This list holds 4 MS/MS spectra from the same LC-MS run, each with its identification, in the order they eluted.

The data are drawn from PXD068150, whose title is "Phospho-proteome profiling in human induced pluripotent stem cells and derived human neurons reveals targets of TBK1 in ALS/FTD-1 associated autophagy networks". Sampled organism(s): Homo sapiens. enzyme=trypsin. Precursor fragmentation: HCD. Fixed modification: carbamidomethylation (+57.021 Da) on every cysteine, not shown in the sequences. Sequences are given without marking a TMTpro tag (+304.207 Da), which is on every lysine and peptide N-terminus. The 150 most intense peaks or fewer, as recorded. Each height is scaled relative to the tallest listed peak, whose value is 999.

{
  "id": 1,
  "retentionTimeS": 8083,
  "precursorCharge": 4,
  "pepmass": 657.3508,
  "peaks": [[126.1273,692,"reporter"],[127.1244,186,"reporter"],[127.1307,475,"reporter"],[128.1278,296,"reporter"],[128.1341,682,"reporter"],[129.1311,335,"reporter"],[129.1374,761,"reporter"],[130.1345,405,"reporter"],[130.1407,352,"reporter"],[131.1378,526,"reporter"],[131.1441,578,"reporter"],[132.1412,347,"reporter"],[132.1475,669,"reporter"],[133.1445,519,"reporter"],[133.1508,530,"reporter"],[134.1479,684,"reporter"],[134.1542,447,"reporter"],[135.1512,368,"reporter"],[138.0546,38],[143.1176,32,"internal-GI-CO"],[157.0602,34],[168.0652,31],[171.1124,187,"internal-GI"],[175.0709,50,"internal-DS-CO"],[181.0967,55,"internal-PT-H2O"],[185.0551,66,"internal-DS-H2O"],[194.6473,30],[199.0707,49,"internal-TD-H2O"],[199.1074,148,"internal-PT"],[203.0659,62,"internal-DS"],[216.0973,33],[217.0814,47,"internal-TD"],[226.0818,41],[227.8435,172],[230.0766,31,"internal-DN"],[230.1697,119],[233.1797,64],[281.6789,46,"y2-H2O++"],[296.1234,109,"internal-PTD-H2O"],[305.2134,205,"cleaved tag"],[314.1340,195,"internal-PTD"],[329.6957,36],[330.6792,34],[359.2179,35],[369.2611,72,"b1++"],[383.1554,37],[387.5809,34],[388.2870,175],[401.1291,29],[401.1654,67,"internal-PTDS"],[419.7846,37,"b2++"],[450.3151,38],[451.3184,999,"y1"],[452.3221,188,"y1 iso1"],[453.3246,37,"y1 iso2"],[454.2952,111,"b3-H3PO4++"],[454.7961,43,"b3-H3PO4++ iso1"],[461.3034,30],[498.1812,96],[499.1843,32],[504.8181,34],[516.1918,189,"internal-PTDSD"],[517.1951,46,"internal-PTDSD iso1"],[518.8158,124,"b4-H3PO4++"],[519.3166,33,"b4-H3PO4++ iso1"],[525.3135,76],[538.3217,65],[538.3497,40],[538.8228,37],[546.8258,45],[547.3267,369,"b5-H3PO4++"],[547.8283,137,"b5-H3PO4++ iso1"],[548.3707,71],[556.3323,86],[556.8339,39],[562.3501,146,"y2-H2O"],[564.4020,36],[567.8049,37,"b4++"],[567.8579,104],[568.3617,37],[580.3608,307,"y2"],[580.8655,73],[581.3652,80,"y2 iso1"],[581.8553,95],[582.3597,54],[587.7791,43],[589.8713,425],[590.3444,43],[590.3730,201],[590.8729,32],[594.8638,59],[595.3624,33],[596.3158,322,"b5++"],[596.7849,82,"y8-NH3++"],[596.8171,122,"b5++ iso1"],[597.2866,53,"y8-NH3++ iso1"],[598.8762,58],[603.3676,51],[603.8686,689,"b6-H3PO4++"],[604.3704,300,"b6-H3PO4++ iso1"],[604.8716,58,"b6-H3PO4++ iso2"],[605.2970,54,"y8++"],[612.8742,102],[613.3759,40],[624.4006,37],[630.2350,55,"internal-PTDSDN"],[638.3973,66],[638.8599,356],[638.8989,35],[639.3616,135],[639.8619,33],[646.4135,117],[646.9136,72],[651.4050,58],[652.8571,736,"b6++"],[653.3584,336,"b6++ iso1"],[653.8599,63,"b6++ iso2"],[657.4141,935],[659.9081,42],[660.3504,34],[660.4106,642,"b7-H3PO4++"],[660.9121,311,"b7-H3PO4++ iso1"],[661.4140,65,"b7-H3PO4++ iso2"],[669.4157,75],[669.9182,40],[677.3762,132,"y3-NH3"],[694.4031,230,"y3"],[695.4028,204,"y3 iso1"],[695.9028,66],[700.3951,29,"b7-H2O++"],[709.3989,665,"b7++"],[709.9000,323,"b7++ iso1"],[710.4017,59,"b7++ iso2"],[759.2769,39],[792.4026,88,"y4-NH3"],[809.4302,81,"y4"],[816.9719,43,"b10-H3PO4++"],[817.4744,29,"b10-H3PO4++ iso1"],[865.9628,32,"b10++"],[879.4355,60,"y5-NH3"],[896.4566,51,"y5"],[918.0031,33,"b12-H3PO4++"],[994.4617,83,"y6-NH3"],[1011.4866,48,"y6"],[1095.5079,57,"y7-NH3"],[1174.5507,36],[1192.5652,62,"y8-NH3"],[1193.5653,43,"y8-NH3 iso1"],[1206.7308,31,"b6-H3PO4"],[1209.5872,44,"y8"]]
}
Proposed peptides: {"KTS(ph)EGIIPTDSDNEK": "90%", "KT(ph)SEGIIPTDSDNEK": "10%"}
Monoisotopic mass: 2625.3720 Da
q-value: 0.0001
Measured neutral mass: 2625.374 Da
Order not fixed by the main ion series: S3-E4, P8-T9

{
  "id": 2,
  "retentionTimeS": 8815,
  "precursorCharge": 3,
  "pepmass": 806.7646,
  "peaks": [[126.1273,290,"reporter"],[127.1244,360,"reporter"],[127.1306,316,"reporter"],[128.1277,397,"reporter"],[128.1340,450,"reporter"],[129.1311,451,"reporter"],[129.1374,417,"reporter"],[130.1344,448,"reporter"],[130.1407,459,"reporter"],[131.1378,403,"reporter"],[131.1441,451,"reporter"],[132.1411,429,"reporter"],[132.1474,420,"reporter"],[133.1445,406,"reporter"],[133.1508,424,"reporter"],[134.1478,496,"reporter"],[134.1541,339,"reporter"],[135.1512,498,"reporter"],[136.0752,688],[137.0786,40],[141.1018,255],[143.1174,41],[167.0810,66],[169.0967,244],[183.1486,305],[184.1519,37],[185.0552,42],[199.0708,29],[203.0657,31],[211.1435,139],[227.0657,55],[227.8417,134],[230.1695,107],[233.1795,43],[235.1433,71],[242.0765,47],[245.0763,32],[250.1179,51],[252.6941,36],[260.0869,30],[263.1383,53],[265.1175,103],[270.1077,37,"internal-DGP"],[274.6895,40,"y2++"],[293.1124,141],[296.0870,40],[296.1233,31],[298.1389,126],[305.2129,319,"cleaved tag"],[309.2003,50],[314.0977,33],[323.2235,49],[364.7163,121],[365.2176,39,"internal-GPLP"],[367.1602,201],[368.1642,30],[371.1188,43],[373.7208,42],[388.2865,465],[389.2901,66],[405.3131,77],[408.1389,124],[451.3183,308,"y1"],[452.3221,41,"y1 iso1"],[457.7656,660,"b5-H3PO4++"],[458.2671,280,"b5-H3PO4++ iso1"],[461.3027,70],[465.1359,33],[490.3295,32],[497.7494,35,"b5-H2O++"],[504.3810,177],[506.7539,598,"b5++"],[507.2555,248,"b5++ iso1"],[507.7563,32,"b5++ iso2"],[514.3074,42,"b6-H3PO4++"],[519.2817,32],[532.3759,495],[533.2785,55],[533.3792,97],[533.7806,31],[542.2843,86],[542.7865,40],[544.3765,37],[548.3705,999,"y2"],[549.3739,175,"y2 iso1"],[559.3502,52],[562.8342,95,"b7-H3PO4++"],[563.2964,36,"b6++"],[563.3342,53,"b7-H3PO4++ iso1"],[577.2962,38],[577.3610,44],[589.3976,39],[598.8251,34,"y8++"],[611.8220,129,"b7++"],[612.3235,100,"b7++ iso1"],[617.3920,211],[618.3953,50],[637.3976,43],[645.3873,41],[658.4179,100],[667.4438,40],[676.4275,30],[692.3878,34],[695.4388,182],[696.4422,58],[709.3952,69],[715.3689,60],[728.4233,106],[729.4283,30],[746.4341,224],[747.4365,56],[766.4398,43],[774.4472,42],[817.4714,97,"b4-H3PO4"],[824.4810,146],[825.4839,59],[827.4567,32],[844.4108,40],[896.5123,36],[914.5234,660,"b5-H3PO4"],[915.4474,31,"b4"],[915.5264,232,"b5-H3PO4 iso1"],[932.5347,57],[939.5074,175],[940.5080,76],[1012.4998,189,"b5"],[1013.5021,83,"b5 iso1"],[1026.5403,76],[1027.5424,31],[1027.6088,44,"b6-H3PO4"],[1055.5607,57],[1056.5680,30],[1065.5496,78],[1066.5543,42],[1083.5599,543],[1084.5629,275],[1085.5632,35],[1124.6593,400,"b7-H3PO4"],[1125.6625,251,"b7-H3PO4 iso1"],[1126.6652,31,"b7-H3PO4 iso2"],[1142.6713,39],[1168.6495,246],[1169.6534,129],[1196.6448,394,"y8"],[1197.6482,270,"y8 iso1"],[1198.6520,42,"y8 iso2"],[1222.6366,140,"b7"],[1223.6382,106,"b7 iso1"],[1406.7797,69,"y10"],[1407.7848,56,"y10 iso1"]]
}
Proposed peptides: {"CRLT(ph)PLPHEDGPLPK": "90%"}
Monoisotopic mass: 2417.2787 Da
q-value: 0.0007
Measured neutral mass: 2417.272 Da
Order not fixed by the main ion series: C1-T4, H8-L13

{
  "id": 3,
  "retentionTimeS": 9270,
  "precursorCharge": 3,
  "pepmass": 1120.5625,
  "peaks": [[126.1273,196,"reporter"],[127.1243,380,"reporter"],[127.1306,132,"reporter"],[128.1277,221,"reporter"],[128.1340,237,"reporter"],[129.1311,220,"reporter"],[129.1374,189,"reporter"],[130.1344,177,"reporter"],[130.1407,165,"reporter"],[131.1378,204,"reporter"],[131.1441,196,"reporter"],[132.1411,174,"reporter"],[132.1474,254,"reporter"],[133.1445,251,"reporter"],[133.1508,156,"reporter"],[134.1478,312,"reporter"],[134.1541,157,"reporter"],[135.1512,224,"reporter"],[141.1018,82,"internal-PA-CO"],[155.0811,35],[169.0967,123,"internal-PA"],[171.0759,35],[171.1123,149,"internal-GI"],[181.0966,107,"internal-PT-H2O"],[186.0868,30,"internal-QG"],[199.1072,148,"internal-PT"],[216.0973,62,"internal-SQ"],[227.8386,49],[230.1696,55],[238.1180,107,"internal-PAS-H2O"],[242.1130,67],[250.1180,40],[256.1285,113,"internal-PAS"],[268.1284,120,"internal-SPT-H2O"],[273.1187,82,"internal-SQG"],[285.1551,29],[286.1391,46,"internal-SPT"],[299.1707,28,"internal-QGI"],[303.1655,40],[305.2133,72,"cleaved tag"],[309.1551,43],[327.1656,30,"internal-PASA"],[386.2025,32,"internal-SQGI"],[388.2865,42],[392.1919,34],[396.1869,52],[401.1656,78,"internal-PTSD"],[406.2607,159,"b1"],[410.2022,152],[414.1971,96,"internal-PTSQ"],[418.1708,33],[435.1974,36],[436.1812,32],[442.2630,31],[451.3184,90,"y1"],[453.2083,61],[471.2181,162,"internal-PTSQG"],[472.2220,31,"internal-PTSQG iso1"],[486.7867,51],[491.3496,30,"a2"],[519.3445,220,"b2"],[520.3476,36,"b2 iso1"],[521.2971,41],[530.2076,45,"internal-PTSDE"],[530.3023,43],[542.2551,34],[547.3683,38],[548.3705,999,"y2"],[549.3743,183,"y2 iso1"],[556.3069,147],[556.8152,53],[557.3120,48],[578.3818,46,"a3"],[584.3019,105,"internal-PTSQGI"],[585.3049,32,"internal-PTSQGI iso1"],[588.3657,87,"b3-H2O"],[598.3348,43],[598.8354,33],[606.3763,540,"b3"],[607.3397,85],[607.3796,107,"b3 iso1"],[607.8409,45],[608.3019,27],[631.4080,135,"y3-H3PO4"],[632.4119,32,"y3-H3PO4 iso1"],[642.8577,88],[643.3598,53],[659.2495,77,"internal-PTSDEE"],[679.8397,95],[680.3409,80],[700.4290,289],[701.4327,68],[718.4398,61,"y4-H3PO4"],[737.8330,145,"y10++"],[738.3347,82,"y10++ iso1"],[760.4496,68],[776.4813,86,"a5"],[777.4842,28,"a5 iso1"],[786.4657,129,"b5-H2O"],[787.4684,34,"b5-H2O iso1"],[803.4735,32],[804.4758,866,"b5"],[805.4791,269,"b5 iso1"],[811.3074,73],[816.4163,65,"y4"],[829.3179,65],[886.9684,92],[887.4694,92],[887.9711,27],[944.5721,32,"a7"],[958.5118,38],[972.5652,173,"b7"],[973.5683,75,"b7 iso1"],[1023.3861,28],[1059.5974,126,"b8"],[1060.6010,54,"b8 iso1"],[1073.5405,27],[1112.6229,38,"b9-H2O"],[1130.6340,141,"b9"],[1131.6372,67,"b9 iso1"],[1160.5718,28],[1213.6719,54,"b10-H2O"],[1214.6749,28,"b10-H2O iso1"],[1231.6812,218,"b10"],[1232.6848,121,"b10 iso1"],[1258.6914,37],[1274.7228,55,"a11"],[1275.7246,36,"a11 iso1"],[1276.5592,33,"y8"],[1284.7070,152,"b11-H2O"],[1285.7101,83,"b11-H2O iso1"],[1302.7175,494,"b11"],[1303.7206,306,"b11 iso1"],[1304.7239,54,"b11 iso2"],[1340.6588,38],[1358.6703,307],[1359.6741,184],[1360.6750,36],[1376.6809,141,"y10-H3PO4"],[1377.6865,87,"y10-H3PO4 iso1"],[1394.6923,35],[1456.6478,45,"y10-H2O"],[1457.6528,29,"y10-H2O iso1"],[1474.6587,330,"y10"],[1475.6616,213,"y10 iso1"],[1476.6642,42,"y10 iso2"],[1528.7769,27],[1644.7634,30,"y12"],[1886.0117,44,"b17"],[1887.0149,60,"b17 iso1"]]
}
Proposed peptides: {"TLSPTPASATAPTSQGIPTSDEEST(ph)PK": "95%"}
Monoisotopic mass: 3358.6678 Da
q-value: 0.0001
Measured neutral mass: 3358.666 Da
Order not fixed by the main ion series: P4-T5, P6-A7, P12-Q15, G16-I17, P18-T19, S20-E23, S24-T25

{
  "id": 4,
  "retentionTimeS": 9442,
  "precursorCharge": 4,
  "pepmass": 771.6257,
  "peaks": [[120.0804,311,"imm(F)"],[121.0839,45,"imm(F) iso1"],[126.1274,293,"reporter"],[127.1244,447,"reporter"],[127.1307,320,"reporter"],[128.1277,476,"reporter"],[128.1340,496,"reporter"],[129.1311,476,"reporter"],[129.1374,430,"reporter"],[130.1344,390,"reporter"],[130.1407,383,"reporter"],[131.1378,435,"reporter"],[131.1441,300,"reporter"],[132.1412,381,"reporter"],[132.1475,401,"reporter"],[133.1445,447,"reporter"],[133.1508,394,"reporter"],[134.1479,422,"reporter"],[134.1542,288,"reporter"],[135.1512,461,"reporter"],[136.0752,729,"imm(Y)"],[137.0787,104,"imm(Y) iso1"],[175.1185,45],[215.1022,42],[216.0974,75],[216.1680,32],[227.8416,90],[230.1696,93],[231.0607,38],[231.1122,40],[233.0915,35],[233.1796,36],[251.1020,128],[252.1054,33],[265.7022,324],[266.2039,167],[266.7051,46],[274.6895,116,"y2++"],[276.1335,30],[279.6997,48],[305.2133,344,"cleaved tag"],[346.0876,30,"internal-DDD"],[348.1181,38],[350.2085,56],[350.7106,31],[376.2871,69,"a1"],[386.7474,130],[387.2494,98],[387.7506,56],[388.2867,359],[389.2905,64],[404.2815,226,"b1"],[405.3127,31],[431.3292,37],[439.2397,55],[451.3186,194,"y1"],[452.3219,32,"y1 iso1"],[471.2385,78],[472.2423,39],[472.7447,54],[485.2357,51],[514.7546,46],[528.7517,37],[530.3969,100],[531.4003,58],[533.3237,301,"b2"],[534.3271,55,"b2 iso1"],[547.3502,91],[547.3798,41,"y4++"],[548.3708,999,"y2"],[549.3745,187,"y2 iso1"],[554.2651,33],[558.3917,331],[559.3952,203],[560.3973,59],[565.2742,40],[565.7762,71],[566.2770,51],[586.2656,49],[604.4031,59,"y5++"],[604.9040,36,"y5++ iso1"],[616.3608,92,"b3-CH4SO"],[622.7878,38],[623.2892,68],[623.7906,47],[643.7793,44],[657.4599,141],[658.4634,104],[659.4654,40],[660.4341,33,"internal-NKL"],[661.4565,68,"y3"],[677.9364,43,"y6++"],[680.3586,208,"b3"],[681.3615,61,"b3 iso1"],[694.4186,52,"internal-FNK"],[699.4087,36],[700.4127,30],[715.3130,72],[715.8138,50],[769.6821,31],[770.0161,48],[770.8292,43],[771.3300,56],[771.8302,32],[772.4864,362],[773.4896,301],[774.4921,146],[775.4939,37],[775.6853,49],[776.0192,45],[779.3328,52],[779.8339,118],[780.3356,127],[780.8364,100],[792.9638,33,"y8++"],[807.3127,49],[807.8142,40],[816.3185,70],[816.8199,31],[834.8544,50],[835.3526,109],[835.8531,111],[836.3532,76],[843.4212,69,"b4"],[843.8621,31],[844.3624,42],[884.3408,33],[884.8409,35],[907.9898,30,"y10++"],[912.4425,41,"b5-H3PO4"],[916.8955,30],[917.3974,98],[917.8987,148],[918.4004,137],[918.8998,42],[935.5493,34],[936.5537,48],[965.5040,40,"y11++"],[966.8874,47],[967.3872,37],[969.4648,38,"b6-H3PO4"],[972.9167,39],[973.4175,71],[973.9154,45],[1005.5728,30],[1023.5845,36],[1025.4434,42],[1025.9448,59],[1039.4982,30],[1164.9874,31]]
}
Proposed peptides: {"VEM(ox)YS(ph)GSDDDDDFNKLPK": "90%", "VEM(ox)YSGS(ph)DDDDDFNKLPK": "5%"}
Monoisotopic mass: 3082.4664 Da
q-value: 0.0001
Measured neutral mass: 3082.474 Da
Order not fixed by the main ion series: S5-S7